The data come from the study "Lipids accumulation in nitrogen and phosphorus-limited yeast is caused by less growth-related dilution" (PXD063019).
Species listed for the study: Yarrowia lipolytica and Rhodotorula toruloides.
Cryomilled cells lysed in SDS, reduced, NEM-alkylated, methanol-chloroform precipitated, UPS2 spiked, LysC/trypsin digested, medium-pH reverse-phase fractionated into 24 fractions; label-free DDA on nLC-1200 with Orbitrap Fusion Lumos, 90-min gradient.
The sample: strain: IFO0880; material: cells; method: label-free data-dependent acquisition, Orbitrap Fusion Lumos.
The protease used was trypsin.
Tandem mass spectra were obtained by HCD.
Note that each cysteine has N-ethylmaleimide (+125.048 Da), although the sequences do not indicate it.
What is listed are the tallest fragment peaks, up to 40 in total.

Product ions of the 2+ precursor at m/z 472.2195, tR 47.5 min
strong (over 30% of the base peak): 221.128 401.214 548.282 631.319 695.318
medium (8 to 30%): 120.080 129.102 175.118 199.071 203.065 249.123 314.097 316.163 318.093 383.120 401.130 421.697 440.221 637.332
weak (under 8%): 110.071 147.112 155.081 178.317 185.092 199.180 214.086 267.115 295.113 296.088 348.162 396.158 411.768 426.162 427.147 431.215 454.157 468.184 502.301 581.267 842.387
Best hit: TFM[+15.9949]FPER [almost certain]
Modifications: oxidation on M3
Mass error: -2.6 ppm
Explained intensity: 72%
Bonds covered: 5 of 6
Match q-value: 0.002
Precursor neutral mass: 942.424 Da
Residues whose order the peaks leave open: P5-E6
Fragment ions: a2 221.128, y5 695.318, y4 548.282, y3 401.214, y5-CH4SO 631.319, b2 249.123, precursor-CH4SO 2+ 440.221, Imm-F 120.080, y6 2+ 421.697, y1 175.118, y5-CH4SO 2+ 316.163, y5 2+ 348.162, y6 842.387, b3 396.158, internal FM[+15.9949]-CO 267.115, internal FM[+15.9949] 295.113